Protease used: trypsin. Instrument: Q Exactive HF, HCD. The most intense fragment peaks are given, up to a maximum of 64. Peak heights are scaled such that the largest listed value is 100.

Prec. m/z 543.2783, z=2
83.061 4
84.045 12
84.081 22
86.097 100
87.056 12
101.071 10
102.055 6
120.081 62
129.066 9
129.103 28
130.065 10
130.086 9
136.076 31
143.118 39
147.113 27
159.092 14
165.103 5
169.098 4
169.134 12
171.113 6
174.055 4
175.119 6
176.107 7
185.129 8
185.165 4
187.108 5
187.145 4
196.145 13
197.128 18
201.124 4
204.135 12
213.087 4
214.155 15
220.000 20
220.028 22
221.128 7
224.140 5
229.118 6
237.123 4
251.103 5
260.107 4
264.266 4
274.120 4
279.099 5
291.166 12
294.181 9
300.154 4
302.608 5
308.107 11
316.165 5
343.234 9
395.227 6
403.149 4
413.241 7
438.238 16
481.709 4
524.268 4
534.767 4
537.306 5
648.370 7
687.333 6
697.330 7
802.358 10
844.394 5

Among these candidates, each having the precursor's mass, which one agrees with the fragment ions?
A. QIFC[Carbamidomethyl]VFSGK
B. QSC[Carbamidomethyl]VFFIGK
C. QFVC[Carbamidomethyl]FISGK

A - QIFC[Carbamidomethyl]VFSGK.

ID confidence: confident
Annotated peaks: 147.113 (y1) | 204.135 (y2) | 291.166 (y3) | 438.238 (y4) | 537.306 (y5) | 697.330 (y6) | 844.394 (y7) | 129.103 (y1-H2O) | 130.086 (y1-NH3) | 187.108 (y2-NH3) | 224.140 (b2-H2O) | 101.071 (a1) | 214.155 (a2) | 534.767 (precursor-NH3 2+) | 84.045 (imm(Q-NH3)) | 84.081 (imm(K-NH3)) | 86.097 (imm(L/I)) | 120.081 (imm(F))